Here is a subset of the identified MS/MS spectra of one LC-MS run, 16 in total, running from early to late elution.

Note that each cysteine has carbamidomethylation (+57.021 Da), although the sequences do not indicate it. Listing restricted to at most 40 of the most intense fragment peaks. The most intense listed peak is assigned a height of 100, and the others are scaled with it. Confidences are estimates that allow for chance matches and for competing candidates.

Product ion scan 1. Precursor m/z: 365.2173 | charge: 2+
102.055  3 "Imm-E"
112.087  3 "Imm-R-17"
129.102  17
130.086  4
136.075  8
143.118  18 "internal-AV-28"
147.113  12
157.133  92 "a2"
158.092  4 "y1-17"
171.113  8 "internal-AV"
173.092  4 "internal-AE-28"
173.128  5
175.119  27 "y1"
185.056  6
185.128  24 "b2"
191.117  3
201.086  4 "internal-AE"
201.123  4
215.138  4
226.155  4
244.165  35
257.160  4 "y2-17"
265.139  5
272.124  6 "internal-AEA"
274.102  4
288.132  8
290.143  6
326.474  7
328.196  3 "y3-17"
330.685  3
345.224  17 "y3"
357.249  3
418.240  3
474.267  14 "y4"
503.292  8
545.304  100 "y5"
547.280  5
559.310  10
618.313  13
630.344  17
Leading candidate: AIAEAVR
Match probability: 0.95
Modified residues: none
Precursor error: +2.7 ppm
Intensity explained: 63%
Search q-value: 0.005
Protein: 6-phosphogluconate dehydrogenase NADP-binding domain-containing protein (AXG93_2338s1100, A0A176VJ23)

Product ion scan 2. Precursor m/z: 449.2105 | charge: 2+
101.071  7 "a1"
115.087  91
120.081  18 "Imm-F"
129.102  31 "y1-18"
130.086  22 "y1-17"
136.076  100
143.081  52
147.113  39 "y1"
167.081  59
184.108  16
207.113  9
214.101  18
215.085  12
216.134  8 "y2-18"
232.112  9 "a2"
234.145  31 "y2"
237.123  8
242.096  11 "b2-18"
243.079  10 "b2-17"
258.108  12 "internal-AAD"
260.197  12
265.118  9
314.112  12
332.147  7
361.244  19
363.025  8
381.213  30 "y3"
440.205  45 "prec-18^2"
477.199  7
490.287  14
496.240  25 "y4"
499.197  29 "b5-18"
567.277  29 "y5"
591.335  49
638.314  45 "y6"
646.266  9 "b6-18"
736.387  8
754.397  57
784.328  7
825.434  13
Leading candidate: QMAADFSK
Match probability: 0.99
Modified residues: none
Precursor error: +0.3 ppm
Intensity explained: 41%
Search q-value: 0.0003
Looks chimeric with: AAYTETLK/2 at m/z 448.74, with b2 (143.081) | y2 (260.197) | y3 (361.244) | y4 (490.287) | y5 (591.335) | y6 (754.397) | y7 (825.434)

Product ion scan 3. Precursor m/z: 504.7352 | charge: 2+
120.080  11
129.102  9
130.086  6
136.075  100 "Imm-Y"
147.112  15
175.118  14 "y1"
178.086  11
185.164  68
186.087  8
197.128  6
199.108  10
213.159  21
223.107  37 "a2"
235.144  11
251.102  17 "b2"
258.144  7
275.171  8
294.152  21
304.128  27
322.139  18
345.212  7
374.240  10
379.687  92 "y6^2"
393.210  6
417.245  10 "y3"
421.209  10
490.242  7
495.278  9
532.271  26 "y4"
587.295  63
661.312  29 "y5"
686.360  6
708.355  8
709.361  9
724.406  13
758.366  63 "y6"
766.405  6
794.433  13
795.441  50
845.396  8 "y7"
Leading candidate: YSPEDLER
Match probability: 0.99
Modified residues: none
Precursor error: -0.1 ppm
Intensity explained: 46%
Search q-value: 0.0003

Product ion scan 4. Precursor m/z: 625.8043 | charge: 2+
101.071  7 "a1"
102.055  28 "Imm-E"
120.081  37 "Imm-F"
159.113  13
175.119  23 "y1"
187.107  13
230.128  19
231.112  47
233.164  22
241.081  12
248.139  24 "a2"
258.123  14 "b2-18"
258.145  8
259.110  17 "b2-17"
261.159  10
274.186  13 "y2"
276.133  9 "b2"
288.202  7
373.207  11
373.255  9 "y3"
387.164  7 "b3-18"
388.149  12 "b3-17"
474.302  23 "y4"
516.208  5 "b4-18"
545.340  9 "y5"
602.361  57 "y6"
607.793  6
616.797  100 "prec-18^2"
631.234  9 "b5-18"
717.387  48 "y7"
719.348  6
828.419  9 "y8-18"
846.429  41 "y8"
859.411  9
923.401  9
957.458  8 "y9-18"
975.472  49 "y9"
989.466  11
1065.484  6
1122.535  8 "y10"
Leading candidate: QFEEDGATVVR
Match probability: 0.99
Modified residues: none
Precursor error: +0.1 ppm
Intensity explained: 73%
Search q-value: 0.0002
Looks chimeric with: SVAAGM[Oxidation]NAMDLR/2 at m/z 626.29, with b2 (187.107) | b3 (258.145) | y2 (288.202) | y6 (719.348) | y8 (923.401) | y10 (1065.484)

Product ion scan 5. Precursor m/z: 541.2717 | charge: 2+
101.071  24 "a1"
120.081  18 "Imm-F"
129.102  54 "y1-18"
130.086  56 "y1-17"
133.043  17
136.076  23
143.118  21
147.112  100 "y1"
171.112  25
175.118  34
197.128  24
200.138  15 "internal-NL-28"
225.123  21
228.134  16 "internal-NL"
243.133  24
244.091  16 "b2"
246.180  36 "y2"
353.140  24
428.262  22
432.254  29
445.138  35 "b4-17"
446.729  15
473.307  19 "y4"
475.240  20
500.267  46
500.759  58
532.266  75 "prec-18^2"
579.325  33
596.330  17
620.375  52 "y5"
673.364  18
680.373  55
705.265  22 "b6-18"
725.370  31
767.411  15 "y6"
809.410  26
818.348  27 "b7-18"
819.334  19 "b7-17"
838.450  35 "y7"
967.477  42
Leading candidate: QDAM[Oxidation]FNLVK
Match probability: 0.99
Modified residues: oxidation on M4
Precursor error: +1.4 ppm
Intensity explained: 50%
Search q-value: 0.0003
Protein: 4-hydroxy-3-methylbut-2-enyl diphosphate reductase (AXG93_4874s1370, A0A176WHG2)

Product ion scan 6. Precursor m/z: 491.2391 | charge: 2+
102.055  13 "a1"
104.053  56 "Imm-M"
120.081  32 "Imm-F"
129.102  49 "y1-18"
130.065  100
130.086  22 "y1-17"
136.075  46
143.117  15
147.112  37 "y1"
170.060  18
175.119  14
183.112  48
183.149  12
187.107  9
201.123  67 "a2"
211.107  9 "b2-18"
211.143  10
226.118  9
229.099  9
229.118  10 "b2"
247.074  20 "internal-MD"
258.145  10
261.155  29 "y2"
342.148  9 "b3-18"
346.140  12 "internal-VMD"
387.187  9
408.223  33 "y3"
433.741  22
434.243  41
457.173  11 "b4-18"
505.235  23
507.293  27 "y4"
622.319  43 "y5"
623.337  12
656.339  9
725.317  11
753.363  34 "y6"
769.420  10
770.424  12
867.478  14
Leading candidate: EVMDVFNK
Match probability: 0.99
Modified residues: none
Precursor error: -0.1 ppm
Intensity explained: 53%
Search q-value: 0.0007

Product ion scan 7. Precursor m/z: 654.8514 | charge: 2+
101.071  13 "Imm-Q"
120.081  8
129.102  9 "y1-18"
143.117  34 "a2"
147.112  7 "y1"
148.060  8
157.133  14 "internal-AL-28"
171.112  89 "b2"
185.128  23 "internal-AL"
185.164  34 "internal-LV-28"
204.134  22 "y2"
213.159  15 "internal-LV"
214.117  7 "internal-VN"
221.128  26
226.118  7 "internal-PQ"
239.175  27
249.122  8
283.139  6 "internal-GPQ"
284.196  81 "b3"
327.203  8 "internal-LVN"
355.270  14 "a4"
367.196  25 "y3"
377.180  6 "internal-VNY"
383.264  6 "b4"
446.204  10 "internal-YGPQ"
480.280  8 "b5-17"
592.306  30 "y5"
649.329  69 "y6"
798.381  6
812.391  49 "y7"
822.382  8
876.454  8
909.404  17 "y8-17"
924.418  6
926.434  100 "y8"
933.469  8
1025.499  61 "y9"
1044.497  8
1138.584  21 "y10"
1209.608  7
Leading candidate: VALVNYGPQYGK
Match probability: 0.99
Modified residues: none
Precursor error: +0.7 ppm
Intensity explained: 86%
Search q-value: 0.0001
Protein: Large ribosomal subunit protein eL14 domain-containing protein (AXG93_1333s1040, A0A176WRL1)

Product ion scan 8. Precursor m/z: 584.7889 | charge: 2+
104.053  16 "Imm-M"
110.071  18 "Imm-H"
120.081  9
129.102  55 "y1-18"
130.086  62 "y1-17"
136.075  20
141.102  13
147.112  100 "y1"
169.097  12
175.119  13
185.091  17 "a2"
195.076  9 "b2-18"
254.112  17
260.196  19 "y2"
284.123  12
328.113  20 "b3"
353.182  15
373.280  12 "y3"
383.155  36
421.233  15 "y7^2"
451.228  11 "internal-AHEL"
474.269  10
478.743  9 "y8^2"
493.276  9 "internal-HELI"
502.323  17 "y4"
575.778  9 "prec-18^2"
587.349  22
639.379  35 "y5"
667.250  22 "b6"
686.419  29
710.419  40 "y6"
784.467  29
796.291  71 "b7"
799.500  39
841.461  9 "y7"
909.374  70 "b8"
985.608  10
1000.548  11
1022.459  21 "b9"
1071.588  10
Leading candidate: [Gln->pyro-Glu]-QTDMAHELIK
Match probability: 0.99
Modified residues: cyclisation to pyroglutamate on the N-terminus
Precursor error: +3.3 ppm
Intensity explained: 68%
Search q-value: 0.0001
Looks chimeric with: SPSVIVLTPTR/2 at m/z 585.35, with y1 (175.119) | y4 (474.269) | y5 (587.349) | y6 (686.419) | y7 (799.500) | y9 (985.608)

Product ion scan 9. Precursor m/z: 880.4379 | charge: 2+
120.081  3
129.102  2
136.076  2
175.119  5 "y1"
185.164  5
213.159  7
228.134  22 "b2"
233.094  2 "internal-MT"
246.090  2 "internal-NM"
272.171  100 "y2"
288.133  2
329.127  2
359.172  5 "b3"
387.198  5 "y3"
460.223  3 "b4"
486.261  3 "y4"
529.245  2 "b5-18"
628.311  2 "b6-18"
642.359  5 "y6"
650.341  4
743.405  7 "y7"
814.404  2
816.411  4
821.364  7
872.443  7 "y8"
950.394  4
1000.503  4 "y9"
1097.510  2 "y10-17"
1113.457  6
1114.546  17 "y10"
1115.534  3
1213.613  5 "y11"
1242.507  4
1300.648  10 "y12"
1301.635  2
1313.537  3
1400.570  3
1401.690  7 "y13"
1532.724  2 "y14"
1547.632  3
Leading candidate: INMTSVNQETGVVDPR
Match probability: 0.99
Modified residues: none
Precursor error: +2.4 ppm
Intensity explained: 77%
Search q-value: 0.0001
Protein: UBC core domain-containing protein (AXG93_815s1350, A0A176W208)

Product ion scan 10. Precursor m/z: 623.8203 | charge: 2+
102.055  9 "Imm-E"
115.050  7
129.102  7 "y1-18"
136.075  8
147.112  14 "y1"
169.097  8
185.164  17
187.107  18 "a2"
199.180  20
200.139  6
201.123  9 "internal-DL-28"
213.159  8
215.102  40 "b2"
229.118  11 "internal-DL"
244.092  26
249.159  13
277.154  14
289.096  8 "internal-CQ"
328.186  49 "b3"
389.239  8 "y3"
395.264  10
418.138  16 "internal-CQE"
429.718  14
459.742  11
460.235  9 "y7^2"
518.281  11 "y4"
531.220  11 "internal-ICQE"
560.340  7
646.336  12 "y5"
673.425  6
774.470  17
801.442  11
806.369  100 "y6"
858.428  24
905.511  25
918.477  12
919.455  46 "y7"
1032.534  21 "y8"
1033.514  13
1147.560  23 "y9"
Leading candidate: VDLICQELEK
Match probability: 0.99
Modified residues: only the fixed ones
Precursor error: -1.2 ppm
Intensity explained: 60%
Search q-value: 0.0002
Looks chimeric with: GGEVMTLQTALK/2 at m/z 624.34, with b2 (115.050) | b3 (244.092) | y5 (560.340) | y6 (673.425) | y7 (774.470) | y8 (905.511)

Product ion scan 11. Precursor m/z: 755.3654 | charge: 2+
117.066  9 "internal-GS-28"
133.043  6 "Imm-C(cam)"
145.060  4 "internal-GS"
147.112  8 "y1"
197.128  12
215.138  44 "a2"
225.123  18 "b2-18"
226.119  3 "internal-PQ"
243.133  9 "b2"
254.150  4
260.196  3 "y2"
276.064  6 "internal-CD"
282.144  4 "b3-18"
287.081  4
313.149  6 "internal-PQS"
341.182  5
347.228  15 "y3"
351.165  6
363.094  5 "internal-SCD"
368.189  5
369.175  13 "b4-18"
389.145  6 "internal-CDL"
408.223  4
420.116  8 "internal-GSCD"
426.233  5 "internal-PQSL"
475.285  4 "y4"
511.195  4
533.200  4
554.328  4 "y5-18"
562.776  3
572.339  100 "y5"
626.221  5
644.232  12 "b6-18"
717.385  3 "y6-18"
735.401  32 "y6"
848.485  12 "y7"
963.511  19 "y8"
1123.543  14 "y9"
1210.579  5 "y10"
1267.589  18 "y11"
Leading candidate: ELGSCDLYPQSLK
Match probability: 0.99
Modified residues: only the fixed ones
Precursor error: -1.2 ppm
Intensity explained: 87%
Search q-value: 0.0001

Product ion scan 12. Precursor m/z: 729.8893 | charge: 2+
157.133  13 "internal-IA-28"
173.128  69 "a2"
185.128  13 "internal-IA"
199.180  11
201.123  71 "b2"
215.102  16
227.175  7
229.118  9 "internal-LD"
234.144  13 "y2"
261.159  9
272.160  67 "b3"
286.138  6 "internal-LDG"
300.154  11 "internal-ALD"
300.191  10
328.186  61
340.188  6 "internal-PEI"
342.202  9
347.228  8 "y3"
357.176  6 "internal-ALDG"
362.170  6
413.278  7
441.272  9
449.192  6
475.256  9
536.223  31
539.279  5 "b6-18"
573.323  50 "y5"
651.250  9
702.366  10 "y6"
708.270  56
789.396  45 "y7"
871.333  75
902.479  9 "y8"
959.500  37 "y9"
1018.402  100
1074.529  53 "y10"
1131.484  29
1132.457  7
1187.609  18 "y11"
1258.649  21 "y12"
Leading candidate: SIALDGLSEPEISK
Match probability: 0.99
Modified residues: none
Precursor error: +1.9 ppm
Intensity explained: 54%
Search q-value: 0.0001
Protein: Ribosomal protein/NADH dehydrogenase domain-containing protein (AXG93_2167s1050, A0A176W6M3)

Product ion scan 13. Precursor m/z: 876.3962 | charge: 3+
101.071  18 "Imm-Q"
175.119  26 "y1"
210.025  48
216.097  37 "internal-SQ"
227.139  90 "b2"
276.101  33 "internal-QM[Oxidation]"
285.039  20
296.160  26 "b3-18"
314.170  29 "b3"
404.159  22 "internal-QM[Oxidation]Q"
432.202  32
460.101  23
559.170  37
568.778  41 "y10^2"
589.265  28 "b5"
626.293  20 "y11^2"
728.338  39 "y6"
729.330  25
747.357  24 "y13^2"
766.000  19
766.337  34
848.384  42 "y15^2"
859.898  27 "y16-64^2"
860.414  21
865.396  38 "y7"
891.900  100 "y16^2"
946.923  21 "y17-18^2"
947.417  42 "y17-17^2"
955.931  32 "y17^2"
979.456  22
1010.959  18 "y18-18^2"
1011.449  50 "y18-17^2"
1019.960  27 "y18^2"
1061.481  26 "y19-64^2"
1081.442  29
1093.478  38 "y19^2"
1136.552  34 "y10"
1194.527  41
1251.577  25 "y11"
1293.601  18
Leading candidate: [Acetyl]-ALSQM[Oxidation]QQSSDEIDGTLHSM[Oxidation]FATR
Match probability: 0.99
Modified residues: acetylation on the N-terminus, oxidation on M5 and oxidation on M19
Precursor error: +1.1 ppm
Intensity explained: 72%
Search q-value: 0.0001
Protein: Glutamate decarboxylase (Mp_3g23860, A0AAF6B451)

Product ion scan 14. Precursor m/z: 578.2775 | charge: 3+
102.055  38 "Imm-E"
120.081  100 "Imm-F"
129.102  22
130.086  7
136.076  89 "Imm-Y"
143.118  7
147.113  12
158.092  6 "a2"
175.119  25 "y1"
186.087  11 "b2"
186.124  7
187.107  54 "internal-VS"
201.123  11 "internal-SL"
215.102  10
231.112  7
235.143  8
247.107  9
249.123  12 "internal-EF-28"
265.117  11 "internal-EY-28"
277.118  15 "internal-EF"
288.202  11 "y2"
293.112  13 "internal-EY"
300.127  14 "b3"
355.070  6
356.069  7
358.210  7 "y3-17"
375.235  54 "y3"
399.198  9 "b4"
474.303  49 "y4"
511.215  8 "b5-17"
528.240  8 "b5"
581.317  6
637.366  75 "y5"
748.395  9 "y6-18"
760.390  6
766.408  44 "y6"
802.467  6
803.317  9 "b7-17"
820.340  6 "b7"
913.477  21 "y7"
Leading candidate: ANNVEYEFEYVSLR
Match probability: 0.99
Modified residues: none
Precursor error: +0.1 ppm
Intensity explained: 86%
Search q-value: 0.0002
Protein: GST N-terminal domain-containing protein (AXG93_2278s1270, A0A176WFM9)

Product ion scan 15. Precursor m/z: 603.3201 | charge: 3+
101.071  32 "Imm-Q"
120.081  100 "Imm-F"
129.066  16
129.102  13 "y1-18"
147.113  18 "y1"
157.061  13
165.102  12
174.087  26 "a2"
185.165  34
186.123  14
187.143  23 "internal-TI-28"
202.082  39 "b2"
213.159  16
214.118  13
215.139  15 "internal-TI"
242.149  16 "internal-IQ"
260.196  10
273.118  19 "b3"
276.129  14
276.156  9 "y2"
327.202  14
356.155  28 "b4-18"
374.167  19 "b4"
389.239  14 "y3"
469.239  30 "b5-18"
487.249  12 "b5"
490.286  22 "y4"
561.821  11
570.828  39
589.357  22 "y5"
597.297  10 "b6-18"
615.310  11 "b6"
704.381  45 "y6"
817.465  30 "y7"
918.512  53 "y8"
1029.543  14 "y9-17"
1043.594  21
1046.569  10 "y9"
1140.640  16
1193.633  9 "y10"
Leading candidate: NSATIQFQTLDVTLEK
Match probability: 0.99
Modified residues: none
Precursor error: +1.2 ppm
Intensity explained: 72%
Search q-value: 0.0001
Protein: Uncharacterized protein (MARPO_0112s0050, A0A2R6WC40)

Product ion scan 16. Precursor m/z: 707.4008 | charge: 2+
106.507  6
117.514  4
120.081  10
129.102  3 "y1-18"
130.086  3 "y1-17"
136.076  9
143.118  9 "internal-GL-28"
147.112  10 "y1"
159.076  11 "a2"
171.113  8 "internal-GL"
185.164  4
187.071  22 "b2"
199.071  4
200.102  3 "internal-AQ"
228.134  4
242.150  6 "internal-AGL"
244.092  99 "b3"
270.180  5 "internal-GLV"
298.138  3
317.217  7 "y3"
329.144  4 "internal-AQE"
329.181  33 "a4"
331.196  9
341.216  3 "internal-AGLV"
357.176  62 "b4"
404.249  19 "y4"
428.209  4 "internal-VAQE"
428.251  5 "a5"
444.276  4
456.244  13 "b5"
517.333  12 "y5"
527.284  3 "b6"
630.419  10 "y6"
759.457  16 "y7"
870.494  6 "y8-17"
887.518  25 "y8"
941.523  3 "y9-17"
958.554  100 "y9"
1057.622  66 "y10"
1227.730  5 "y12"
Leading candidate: DAGLVAQEILSGIK
Match probability: 0.99
Modified residues: none
Precursor error: -0.3 ppm
Intensity explained: 91%
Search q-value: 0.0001

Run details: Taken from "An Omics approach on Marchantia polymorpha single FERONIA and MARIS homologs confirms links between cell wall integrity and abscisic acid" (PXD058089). The sample was obtained from Marchantia polymorpha. The sample: run type: fraction series; material: thallus with rhizoids; pooled conditions: Tak-1, Tak-2, Mpfer-1, Mpmri-1; extract: strong cation exchange fractionation; fraction: SCX fraction 5. Proteolytic enzyme: trypsin. Setup: Q Exactive Plus, HCD.